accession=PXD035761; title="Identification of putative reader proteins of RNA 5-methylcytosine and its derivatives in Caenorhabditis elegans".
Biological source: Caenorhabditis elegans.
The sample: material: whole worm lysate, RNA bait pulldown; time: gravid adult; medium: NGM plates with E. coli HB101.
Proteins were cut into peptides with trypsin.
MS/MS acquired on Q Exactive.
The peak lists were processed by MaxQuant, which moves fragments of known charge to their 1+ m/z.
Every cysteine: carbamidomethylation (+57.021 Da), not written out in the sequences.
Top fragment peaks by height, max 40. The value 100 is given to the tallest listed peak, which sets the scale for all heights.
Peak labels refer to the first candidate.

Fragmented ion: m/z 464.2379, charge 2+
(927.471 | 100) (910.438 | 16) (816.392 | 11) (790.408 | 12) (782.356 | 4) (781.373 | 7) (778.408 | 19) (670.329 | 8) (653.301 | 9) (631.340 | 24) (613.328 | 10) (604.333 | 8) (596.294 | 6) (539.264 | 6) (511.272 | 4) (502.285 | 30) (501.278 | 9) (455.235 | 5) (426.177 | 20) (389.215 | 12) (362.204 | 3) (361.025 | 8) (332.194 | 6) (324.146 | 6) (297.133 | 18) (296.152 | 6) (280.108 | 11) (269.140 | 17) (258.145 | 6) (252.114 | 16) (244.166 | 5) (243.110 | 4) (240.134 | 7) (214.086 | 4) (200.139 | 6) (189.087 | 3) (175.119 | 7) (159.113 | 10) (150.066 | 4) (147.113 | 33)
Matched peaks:
y1 147.11
a2 296.15
b2 324.15
y4 362.20
parent-H2O²⁺ 455.24
y6 604.33
b7 781.37
y7 790.41
parent 927.47
Assignment: HWELAGSK
Confidence: secure
Other candidates: -
Chemical formula: C42H62N12O12; Calculated monoisotopic mass: 926.4610 Da; Mass error: +0.2 ppm; Matched intensity: 36%; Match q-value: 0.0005; Protein match: Probable pre-mRNA-splicing factor ATP-dependent RNA helicase mog-1 (mog-1, P34498); Position in protein: 377-384; Observed mass: 926.461 Da; Order not shown by the fragments: E3-L4, A5-S7